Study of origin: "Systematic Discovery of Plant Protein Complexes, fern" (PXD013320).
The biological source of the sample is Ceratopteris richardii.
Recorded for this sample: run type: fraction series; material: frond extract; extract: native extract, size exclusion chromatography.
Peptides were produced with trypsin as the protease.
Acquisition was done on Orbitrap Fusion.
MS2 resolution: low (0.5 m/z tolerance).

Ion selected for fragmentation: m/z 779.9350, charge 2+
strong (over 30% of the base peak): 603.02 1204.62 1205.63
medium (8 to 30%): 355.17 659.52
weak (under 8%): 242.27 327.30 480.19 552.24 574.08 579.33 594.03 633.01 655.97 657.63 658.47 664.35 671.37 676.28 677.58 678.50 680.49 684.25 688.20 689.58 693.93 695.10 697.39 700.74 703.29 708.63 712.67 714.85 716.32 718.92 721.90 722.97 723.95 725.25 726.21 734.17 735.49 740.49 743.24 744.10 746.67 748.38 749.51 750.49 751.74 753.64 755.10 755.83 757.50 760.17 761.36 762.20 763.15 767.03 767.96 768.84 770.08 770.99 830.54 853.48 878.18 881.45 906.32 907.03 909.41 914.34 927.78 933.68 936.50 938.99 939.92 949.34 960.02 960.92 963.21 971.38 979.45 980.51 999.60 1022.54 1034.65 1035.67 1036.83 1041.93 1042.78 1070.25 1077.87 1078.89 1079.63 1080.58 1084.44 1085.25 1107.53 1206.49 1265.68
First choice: AGLIPQETAVVWFK
Assignment confidence: confident, 99%
Precursor mass error: -0.0 ppm; Backbone bonds with an ion: 6 of 13; Source protein: Chlorophyll a-b binding protein, chloroplastic (KP509_18G011800, A0A8T2SR75); Location: 135-148; Species: Ceratopteris richardii; Observed mass: 1557.855 Da; Order not fixed by the main ion series: A1-L3, P5-Q6, E7-A9, W12-K14
Interpreted peaks: 1204.62 -> y10 | 603.02 -> y10(2+) | 1205.63 -> y10 iso1 | 355.17 -> b4 | 659.52 -> y11(2+) | 1079.63 -> b11 | 327.30 -> a4 | 770.99 -> prec-H2O(2+) | 980.51 -> b10 | 480.19 -> y3 | 678.50 -> y5 | 552.24 -> a6 | 242.27 -> b3 | 579.33 -> y4 | 979.45 -> y8 | 1080.58 -> b11 iso1